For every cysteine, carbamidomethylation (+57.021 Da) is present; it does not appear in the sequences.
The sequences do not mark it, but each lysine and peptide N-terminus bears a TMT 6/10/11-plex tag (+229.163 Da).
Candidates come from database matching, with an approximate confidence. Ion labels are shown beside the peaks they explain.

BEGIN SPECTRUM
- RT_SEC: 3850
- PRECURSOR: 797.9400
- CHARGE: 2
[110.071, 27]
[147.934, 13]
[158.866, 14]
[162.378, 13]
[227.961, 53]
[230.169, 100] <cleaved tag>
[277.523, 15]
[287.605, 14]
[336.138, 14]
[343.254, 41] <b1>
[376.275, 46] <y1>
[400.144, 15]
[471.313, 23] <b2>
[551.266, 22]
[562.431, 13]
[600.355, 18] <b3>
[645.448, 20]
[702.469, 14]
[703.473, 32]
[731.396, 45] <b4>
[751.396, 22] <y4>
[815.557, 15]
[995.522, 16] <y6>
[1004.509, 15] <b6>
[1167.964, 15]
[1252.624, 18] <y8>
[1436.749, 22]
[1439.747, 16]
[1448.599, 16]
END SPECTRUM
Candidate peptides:
1. LQEMICQSK: very high, 99%
Molecular formula: C62[13C]8H121N15[15N]2O20S2 | Precursor mass error: +1.9 ppm | Explained intensity: 49% | Cleavages seen: 7 of 8 | Protein: Cytosol aminopeptidase (S-Lap4, Q95R35) | Protein positions: 68-76 | Organism: Drosophila melanogaster | Measured neutral mass: 1593.865 Da

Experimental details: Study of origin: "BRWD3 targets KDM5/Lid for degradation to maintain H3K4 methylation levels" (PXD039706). Species of origin: Drosophila melanogaster. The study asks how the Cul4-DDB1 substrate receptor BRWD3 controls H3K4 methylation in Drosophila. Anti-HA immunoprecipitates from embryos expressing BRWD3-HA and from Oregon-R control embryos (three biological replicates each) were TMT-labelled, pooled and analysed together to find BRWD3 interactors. Sample conditions: material: embryos; time: 18-24 h after egg laying; extract: anti-HA immunoprecipitation; mixed conditions: BRWD3-HA IP and Oregon-R control IP, 3 replicates each. Proteins were subjected to digestion with trypsin. Spectra were acquired by HCD fragmentation; the instrument was Orbitrap Fusion.